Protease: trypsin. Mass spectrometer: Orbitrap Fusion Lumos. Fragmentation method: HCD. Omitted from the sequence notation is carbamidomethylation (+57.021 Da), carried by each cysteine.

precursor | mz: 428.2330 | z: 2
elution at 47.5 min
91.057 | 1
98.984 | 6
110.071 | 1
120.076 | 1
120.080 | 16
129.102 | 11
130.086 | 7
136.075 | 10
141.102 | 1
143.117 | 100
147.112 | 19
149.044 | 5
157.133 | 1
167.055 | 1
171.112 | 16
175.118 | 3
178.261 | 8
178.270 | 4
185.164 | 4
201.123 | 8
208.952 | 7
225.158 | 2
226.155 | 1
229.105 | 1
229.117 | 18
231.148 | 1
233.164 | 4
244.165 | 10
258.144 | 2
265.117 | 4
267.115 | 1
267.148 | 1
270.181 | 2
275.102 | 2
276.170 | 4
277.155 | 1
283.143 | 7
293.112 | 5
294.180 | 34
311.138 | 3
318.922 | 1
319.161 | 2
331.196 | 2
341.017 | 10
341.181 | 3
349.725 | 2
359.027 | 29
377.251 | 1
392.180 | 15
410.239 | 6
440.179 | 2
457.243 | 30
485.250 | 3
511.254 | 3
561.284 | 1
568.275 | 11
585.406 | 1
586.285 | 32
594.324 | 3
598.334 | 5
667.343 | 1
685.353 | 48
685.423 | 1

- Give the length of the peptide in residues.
  It contains 7 residues.

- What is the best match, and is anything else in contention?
  GLVEYFK
Certainty: 0.99

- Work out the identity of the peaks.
  147.112: y1
294.180: y2
457.243: y3
586.285: y4
685.353: y5
171.112: b2
270.181: b3
129.102: y1-H2O
130.086: y1-NH3
276.170: y2-H2O
277.155: y2-NH3
568.275: y4-H2O
667.343: y5-H2O
143.117: a2
201.123: internal VE-CO
229.117: internal VE
265.117: internal EY-CO
275.102: internal EY-H2O
283.143: internal YF-CO
293.112: internal EY
311.138: internal YF
392.180: internal VEY
440.179: internal EYF
120.080: imm. F
136.075: imm. Y

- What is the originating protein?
  Atlastin-1 (ATL1, A0A2I3LHZ9, Papio anubis), residues 324 to 330.

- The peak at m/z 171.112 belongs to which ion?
  The signal at m/z 171.112 is annotated b2: the first 2 residues (GL), charge 1+.